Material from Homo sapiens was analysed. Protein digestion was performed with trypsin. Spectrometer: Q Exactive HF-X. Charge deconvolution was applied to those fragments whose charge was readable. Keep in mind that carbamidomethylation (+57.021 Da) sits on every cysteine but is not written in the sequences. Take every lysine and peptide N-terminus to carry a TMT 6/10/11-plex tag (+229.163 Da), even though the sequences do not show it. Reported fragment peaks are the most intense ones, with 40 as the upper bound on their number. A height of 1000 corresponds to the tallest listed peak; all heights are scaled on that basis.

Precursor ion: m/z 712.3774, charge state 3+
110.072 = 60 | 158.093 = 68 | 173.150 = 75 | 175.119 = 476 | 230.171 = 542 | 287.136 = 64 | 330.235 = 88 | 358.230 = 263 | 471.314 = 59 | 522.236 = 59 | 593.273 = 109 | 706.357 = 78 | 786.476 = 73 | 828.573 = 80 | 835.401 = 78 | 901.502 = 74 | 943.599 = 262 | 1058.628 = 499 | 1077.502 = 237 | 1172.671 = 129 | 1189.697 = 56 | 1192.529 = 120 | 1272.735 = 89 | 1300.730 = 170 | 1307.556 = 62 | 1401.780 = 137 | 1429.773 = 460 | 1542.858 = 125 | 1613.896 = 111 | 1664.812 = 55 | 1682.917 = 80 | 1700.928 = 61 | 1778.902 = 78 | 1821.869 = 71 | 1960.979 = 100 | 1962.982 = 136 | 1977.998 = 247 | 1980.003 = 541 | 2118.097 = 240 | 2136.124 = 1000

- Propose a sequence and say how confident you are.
  QIKDDNQEIASMER
Chance of being right: 99%
Other candidates: none in contention

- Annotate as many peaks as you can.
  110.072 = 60 unassigned | 158.093 = 68 y1-NH3 | 173.150 = 75 unassigned | 175.119 = 476 y1 | 230.171 = 542 whole tag | 287.136 = 64 y2-NH3 | 330.235 = 88 a1 | 358.230 = 263 b1 | 471.314 = 59 b2 | 522.236 = 59 y4 | 593.273 = 109 y5 | 706.357 = 78 y6 | 786.476 = 73 unassigned | 828.573 = 80 b3 | 835.401 = 78 y7 | 901.502 = 74 unassigned | 943.599 = 262 b4 | 1058.628 = 499 b5 | 1077.502 = 237 y9 | 1172.671 = 129 b6 | 1189.697 = 56 unassigned | 1192.529 = 120 y10 | 1272.735 = 89 a7 | 1300.730 = 170 b7 | 1307.556 = 62 y11 | 1401.780 = 137 a8 | 1429.773 = 460 b8 | 1542.858 = 125 b9 | 1613.896 = 111 b10 | 1664.812 = 55 y12 | 1682.917 = 80 b11-H2O | 1700.928 = 61 b11 | 1778.902 = 78 unassigned | 1821.869 = 71 unassigned | 1960.979 = 100 unassigned | 1962.982 = 136 unassigned | 1977.998 = 247 unassigned | 1980.003 = 541 unassigned | 2118.097 = 240 unassigned | 2136.124 = 1000 unassigned

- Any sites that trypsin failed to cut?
  Missed sites: 1, after K3.

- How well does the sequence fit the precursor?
  The calculated value is m/z 712.3771, and the resulting error is +0.4 ppm.

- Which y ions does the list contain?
  y1, y4, y5, y6, y7, y9, y10, y11 and y12.

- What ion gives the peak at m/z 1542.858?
  The identity of the m/z 1542.858 peak is b9: the first 9 residues (QIKDDNQEI), charge 1+.